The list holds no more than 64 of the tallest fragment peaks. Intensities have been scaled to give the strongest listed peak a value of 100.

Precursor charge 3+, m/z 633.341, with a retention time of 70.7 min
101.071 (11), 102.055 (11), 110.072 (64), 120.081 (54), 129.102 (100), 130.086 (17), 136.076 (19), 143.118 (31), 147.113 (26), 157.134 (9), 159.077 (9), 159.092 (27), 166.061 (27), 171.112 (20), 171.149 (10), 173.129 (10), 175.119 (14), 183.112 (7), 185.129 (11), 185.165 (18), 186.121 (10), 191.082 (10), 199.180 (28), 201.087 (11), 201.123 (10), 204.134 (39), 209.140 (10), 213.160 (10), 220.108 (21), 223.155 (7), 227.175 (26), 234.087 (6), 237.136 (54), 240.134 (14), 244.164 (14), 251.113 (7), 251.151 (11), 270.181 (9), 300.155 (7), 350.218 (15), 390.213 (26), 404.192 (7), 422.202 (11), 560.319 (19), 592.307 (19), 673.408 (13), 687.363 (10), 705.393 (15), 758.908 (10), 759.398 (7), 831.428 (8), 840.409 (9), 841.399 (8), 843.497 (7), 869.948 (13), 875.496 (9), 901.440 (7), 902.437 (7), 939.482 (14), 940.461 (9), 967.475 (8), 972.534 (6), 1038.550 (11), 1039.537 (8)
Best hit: VHLSAEEKEAVLGLW(+31.99)GK - 0.85
Chemical formula: C85H136N22O27; Calculated monoisotopic mass: 1896.9945 Da; Intensity explained: 42%; Bonds covered: 8 of 16; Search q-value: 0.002; Residues whose order the peaks leave open: V1-H2, S4-E9, A10-V11, G13-L14
Interpreted peaks: imm(E) at 102.055; imm(H) at 110.072; y1-H2O at 129.102; y1-NH3 at 130.086; y1 at 147.113; imm(W) at 159.092; y2-H2O at 186.121; y2 at 204.134; a2 at 209.140; b2 at 237.136; internal VLG at 270.181; internal EAV at 300.155; b3 at 350.218; y3-H2O at 404.192; y3 at 422.202; y5 at 592.307; y6 at 705.393; y8 at 875.496

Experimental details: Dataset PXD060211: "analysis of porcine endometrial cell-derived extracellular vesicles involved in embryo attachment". Derived from Sus scrofa domesticus. The study asks how hormone treatment of primary porcine endometrial cells changes the protein cargo of their secreted extracellular vesicles and their effect on embryo attachment. Vesicles from untreated cells and from cells treated with diestrus-like estradiol plus progesterone were compared by proteomics, with three biological replicates per group. EVs isolated from serum-free conditioned medium of primary endometrial cells; proteins separated by 12.5% SDS-PAGE, in-gel trypsin digestion; nano-RP C18 LC (100 min gradient) on Q Exactive Plus, DDA; emPAI quantification. Experimental condition: strain: primary endometrial cells; material: extracellular vesicles from cell culture medium; medium: DMEM without fetal bovine serum. Cleavage enzyme: trypsin.